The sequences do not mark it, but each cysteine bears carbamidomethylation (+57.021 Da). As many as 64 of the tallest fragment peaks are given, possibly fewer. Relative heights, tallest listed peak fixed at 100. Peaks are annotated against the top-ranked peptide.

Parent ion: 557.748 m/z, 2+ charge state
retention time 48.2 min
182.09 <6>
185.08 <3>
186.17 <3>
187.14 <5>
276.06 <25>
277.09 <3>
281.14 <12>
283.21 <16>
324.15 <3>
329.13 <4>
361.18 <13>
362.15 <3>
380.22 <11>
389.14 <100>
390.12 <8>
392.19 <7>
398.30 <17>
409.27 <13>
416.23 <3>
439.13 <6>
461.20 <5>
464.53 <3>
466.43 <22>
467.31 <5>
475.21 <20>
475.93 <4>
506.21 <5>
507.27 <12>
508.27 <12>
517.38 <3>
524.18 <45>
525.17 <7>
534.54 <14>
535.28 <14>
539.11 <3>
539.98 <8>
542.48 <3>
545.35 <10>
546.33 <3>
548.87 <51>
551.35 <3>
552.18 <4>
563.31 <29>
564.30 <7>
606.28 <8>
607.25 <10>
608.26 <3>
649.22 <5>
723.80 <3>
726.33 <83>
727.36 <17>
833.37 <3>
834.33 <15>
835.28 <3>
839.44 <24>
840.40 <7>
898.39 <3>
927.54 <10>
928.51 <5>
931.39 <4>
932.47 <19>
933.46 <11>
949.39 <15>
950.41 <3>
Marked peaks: y2 = 281.14; y3 = 409.27; y5 = 563.31; y6 = 726.33; y7 = 839.44; b2 = 276.06; b3 = 389.14; b4 = 552.18; b5 = 649.22; b7 = 834.33; b8 = 949.39; b8^2 = 475.21; y3-17 = 392.19; y5-18 = 545.35; b8-18 = 931.39; b8-17 = 932.47; a3 = 361.18; a4 = 524.18; p-18^2 = 548.87; b3 M+1 = 390.12; y5 M+1 = 564.30; y6 M+1 = 727.36; b7 M+1 = 835.28; y7 M+1 = 840.40; b8-17 M+1 = 933.46; b8 M+1 = 950.41
Assignment: CDIYPGKDF - 99%
Modifications: only the fixed ones; Chemical formula: C50H71N11O16S; Matched intensity: 69%; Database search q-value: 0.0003; Organism: Homo sapiens; Peptide ends: one end was not made by the enzyme; Order not fixed by the main ion series: C1-D2

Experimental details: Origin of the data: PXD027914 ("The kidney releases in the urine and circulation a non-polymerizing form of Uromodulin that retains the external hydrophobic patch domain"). The sample comes from Homo sapiens. The peptides come from proteins digested with chymotrypsin. Fragmentation was carried out by CID. The fragment scans are low resolution (about ±0.5 m/z).